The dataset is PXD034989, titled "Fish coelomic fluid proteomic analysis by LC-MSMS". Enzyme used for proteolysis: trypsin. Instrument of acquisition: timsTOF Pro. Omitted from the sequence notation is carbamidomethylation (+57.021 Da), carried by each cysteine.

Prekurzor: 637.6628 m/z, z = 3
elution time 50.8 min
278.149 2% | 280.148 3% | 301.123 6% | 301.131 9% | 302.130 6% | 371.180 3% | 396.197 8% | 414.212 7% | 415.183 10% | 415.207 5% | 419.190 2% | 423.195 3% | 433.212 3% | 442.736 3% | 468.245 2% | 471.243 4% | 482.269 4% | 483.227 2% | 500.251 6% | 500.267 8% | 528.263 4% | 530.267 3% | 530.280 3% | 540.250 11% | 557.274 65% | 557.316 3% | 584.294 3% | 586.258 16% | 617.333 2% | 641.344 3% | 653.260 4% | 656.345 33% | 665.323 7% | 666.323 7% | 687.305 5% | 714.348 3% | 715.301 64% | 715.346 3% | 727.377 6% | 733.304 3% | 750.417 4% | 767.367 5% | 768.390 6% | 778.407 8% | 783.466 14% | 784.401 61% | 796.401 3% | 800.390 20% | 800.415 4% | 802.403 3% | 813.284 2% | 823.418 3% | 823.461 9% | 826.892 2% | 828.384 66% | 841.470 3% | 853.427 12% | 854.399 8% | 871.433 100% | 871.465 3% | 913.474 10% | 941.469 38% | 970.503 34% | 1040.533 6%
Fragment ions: [(301.131, "b2"), (396.197, "b3-H2O"), (414.212, "b3"), (415.183, "int(LGDE)"), (423.195, "int(HLGD)"), (471.243, "b8²⁺"), (483.227, "y4-NH3"), (500.251, "y4"), (540.250, "y5-NH3"), (557.274, "y5"), (586.258, "b5"), (656.345, "y6"), (687.305, "a6"), (715.301, "b6"), (727.377, "y7"), (767.367, "y8-NH3"), (784.401, "y8"), (800.390, "a7"), (828.384, "b7"), (853.427, "y9-H2O"), (854.399, "y9-NH3"), (871.433, "y9"), (913.474, "a8"), (941.469, "b8"), (970.503, "y10"), (1040.533, "b9")]
Proposed peptide: YHLGDELLVSGAVGSHTR (prob. 99%)
Precursor error: +1.0 ppm | Explained intensity: 79% | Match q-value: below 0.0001 | Protein match: Transforming growth factor-beta-induced protein ig-h3 (tgfbi, A0A8C9ZY44) | Protein positions: 563-580 | Neutral mass: 1909.967 Da | Residues the ladder does not order: Y1-H2, G4-D5, S15-R18